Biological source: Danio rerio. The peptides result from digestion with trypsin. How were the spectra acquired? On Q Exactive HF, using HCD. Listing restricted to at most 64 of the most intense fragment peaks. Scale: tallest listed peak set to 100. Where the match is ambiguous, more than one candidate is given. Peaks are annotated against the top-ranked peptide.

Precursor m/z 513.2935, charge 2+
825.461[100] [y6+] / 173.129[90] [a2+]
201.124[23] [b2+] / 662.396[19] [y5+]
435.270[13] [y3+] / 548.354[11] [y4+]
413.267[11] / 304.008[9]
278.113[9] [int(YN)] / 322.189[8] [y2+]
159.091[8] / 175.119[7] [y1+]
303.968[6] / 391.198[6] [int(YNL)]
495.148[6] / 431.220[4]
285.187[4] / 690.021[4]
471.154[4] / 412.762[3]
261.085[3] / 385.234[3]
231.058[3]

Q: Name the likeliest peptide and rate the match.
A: TVYNLLFR (firm, 99%)

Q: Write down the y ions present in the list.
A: y1, y2, y3, y4, y5 and y6.

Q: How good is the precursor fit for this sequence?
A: A theoretical m/z of 513.2926 puts the error at +1.8 ppm.

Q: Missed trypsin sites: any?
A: None were missed.